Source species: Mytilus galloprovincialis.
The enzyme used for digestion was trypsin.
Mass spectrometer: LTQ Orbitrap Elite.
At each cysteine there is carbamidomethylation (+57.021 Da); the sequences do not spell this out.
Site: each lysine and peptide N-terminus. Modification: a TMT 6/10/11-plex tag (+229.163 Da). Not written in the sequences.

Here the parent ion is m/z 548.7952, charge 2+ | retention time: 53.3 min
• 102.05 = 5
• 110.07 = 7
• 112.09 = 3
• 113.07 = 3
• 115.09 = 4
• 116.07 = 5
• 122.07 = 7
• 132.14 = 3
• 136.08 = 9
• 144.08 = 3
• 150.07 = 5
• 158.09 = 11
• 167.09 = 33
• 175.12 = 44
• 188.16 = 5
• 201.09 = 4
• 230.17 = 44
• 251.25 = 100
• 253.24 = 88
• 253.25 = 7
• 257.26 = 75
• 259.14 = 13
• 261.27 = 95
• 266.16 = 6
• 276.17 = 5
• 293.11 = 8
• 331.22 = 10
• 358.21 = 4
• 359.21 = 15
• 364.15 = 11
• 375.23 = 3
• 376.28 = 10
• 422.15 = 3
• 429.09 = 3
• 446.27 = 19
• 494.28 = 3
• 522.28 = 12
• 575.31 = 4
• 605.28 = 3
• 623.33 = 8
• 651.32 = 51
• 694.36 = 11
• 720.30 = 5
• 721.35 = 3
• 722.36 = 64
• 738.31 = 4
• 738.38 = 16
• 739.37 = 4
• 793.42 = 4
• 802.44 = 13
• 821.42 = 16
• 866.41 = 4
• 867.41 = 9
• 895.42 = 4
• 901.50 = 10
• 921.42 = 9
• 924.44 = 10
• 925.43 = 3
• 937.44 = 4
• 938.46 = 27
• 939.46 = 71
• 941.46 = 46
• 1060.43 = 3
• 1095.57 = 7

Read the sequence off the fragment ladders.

Taking the precursor at m/z 548.7952 with its charge of 2+, we get a neutral mass of 1095.576 Da.

y fragments, read from the C-terminus, starting with one water and one proton (19.018):
y1 175.12: +156.10 = R
y2 276.17: +101.05 = T
y3 375.23: +99.06 = V
y4 446.27: +71.04 = A
y6 738.38: +292.11 = a gap that may be E + Y (this step gives no order)
Gap between the last y ion and the whole peptide (MH+): 358.20 = E with the terminal +229.16

b series from the N-terminal end, starting value H+ (1.007):
b1 359.21: +358.20 = E with the terminal +229.16
b2 522.28: +163.07 = Y
b3 651.32: +129.04 = E
b4 722.36: +71.04 = A
b5 821.42: +99.06 = V
End of the b ladder to MH+ - H2O: 257.15 = a gap that may be R + T (this step gives no order)

The match is the peptide EYEAVTR. Its calculated mass is 1095.576 Da.

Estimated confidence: almost certain
Marked peaks: 175.12 y1, 276.17 y2, 375.23 y3, 446.27 y4, 738.38 y6, 359.21 b1, 522.28 b2, 651.32 b3, 722.36 b4, 821.42 b5, 158.09 y1-17, 259.14 y2-17, 358.21 y3-17, 721.35 y6-17, 331.22 a1, 494.28 a2, 623.33 a3, 694.36 a4, 364.15 int(YEA), 102.05 E immonium, 112.09 R-17 immonium, 136.08 Y immonium, 230.17 tag ion